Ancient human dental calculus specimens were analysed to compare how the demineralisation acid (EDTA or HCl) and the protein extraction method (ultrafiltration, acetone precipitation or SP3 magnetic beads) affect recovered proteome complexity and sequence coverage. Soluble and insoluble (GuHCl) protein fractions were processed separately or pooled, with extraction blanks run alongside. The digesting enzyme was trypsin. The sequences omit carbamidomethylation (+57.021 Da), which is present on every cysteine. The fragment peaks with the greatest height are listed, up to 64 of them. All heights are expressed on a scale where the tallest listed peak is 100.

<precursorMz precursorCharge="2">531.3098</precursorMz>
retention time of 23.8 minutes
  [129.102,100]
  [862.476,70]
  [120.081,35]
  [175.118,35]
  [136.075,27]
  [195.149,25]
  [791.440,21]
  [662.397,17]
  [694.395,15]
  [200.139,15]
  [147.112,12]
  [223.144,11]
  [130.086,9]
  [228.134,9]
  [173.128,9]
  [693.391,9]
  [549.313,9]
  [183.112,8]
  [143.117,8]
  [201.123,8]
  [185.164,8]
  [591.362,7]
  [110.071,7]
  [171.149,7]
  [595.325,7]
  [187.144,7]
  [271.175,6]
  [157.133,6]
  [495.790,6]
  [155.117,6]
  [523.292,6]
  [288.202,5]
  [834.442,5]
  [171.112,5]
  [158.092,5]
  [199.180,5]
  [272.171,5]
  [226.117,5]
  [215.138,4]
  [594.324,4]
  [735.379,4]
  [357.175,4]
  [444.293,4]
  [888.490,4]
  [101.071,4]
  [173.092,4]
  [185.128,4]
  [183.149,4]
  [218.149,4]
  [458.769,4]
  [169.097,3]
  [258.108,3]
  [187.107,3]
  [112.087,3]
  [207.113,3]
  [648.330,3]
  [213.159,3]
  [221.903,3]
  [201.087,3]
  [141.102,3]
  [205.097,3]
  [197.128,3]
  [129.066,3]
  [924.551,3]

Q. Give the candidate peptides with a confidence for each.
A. AKAELFNLR
ID confidence: almost certain, 99%

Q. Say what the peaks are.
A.
112.087: imm R-NH3
120.081: imm F
158.092: y1-NH3
175.118: y1
183.112: b2-NH3
200.139: b2
271.175: b3
288.202: y2
495.790: y8 2+
549.313: y4
662.397: y5
791.440: y6
862.476: y7

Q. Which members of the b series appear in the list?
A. b2 and b3.

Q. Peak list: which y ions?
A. y1, y2, y4, y5, y6, y7 and y8.

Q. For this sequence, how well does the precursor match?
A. The deviation from the calculated m/z of 531.3087 is +2.0 ppm.